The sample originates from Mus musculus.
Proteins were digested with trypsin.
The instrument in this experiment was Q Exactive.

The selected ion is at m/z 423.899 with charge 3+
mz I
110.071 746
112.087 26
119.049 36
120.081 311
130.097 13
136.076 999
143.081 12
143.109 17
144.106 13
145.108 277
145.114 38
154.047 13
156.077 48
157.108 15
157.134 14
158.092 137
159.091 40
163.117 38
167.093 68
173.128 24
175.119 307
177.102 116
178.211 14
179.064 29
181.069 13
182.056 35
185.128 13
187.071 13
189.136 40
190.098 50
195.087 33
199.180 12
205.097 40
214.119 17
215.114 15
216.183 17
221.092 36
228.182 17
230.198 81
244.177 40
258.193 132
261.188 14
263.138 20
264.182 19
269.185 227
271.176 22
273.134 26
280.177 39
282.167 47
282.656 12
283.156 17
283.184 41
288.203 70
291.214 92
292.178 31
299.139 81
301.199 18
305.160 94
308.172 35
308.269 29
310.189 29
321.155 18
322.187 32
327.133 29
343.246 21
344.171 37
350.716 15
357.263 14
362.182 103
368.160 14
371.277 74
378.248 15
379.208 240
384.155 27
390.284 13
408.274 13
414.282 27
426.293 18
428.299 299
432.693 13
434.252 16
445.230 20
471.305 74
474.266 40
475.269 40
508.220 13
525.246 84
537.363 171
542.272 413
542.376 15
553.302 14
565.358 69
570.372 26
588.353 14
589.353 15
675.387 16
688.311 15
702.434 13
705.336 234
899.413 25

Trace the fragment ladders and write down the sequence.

Precursor m/z = 423.899, charge = 3+, neutral mass = 1268.675 Da.

In the y series, reading runs from the C-terminus and begins at water plus a proton (19.018):
y1 175.119: +156.101 = R
y2 322.187: +147.068 = F
y3 379.208: +57.021 = G
y4 542.272: +163.064 = Y
y5 705.336: +163.064 = Y
y7 899.413: +194.077 = a gap consistent with G + H
Between the last y ion and the whole peptide (MH+): 370.27 = a mass that would fit L/I + L/I, after taking off the terminal +144.10

Here is the b series, read from the N-terminus and starting from a proton (1.007):
b1 258.193: +257.186 = L/I with the terminal +144.10
b2 371.277: +113.084 = L/I
b3 428.299: +57.022 = G
b4 565.358: +137.059 = H

The peptide (itraq4)-ILGHYYGFR is the match, with a theoretical mass of 1268.679 Da. Telling L from I takes more than these masses.

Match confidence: 0.99
Peak labels: Imm-H 110.071 | Imm-R-NH3 112.087 | Imm-F 120.081 | Imm-Y 136.076 | cleaved tag 145.108 | y1-H2O 157.108 | y1-NH3 158.092 | internal-GH-CO 167.093 | y1 175.119 | internal-GF-CO 177.102 | internal-GH 195.087 | internal-GF 205.097 | internal-YG 221.092 | a1 230.198 | b1 258.193 | b4^2+ 283.184 | internal-YY-CO 299.139 | y2-NH3 305.160 | internal-LGH 308.172 | y2 322.187 | internal-YY 327.133 | y3-NH3 362.182 | internal-YGF 368.160 | b2 371.277 | y3 379.208 | internal-YYG 384.155 | b3 428.299 | y4-NH3 525.246 | a4 537.363 | y4 542.272 | b4 565.358 | y5-NH3 688.311 | y5 705.336 | y7 899.413